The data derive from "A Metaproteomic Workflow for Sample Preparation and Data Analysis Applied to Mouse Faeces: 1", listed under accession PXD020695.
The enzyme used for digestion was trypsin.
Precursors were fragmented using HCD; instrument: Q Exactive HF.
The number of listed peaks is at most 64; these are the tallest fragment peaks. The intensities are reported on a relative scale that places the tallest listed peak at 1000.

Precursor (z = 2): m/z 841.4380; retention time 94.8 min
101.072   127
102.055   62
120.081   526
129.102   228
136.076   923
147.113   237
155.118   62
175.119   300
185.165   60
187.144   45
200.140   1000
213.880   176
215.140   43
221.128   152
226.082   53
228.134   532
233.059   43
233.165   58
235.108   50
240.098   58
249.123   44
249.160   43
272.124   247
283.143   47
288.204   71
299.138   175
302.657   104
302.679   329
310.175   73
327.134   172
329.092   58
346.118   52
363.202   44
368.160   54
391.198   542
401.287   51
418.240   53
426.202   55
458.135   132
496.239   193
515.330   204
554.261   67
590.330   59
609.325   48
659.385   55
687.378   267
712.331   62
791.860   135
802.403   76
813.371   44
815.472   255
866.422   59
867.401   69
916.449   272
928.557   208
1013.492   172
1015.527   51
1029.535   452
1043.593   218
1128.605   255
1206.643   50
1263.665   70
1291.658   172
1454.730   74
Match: NIYYVLNDGDNLLR (fairly confident, 90%)
Chemical formula: C75H116N20O24
Error: +8.5 ppm
Cleavages seen: 11 of 13
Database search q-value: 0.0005
Neutral mass: 1680.861 Da
Peak annotations:
200.14	a2
136.08	Imm-Y
391.20	b3
228.13	b2
1029.54	y9
175.12	y1
916.45	y8
687.38	y6
1128.61	y10
515.33	y4
299.14	int YY-28
1291.66	y11
327.13	int YY
802.40	y7
1454.73	y12
288.20	y2
554.26	b4
426.20	int YYV
401.29	y3
363.20	a3